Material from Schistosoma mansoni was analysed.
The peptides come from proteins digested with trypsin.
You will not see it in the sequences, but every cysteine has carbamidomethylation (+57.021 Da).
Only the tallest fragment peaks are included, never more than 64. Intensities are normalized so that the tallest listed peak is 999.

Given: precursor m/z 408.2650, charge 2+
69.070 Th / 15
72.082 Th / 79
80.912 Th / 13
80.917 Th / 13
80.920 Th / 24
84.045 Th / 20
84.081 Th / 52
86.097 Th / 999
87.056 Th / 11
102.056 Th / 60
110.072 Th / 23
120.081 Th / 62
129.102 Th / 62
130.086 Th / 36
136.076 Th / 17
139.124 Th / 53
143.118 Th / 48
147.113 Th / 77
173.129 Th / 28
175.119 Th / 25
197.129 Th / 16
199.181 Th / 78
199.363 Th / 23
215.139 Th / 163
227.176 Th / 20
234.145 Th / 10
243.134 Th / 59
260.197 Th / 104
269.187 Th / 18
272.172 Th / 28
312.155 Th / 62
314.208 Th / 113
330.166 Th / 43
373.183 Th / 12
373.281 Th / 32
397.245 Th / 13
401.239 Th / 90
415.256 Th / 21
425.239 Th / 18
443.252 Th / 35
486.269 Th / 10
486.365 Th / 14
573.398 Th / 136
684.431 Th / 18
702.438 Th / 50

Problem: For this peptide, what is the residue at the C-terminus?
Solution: Residue: lysine (K).

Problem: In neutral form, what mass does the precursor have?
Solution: Neutral mass: 814.515 Da; formula: (m/z − 1.00728) × 2.

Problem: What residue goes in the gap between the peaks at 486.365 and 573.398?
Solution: The gap equals 87.033 and corresponds to serine (S), which has a residue mass of 87.032.

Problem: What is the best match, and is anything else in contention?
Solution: LESLIIK
Confidence: strong
Close rivals: LESILLK [very weak]; LESLLLK [very weak]
Leucine and isoleucine cannot be told apart here.

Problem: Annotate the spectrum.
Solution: immonium E-H2O = 84.05, immonium K-NH3 = 84.08, immonium L/I = 86.10, immonium E = 102.06, y1-H2O = 129.10, y1-NH3 = 130.09, y1 = 147.11, int LI-CO = 199.18, a2 = 215.14, int LI = 227.18, b2 = 243.13, y2 = 260.20, b3-H2O = 312.16, int SLI = 314.21, b3 = 330.17, y3 = 373.28, a4 = 415.26, b4-H2O = 425.24, b4 = 443.25, y4 = 486.37, y5 = 573.40, y6-H2O = 684.43, y6 = 702.44

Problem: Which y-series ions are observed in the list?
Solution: y1, y2, y3, y4, y5 and y6.

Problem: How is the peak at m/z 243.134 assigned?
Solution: What appears at m/z 243.134 is b2, namely the first 2 residues (LE), charge 1+.

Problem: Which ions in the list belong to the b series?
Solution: b2, b3 and b4.

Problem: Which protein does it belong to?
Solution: Putative 4.1 G protein (G4VFT3), residues 175 to 181 (not unique: other genes encoding it, 3).